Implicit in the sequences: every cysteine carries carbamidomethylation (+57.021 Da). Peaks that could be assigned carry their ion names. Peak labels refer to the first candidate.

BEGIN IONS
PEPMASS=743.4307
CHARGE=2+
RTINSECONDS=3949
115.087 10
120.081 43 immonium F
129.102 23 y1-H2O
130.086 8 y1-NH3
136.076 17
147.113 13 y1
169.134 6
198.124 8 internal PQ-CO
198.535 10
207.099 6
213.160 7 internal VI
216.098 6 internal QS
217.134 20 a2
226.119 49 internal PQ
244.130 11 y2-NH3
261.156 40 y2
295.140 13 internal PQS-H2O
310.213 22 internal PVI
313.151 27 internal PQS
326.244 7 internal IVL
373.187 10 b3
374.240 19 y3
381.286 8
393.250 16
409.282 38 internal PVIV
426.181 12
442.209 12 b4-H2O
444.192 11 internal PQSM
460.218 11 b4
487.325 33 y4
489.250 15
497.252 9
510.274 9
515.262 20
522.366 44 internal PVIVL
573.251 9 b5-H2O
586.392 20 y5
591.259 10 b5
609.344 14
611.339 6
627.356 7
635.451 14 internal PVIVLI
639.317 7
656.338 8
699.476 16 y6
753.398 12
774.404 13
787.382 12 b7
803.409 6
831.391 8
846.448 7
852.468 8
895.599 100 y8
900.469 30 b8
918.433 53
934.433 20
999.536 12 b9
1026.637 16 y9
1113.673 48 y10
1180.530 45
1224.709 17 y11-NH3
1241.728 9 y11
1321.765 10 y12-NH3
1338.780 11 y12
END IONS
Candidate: FPQSMPVIVLINK (confidence 0.99)
PTMs: none | Calculated mass: 1484.8425 Da | Precursor mass error: +2.9 ppm | Intensity explained: 70% | Protein: S41 family peptidase (FUT82_16510, A0AAE6IWP7) | Location: 250-262 | Measured neutral mass: 1484.847 Da | Residues the ladder does not order: P6-V7
Another precursor seems to contribute: ALREEGFDFDICYTSYLK (3+, m/z 743.02): y5 611.339, b6 656.338, y6 774.404, b7 803.409, b8 918.433, y7 934.433, b10 1180.530

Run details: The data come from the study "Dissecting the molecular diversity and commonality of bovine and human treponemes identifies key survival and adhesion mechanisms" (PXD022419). Experimental condition: organism: Treponema phagedenis; material: cell pellet. Protein cleavage by trypsin. Note that the instrument was Q Exactive.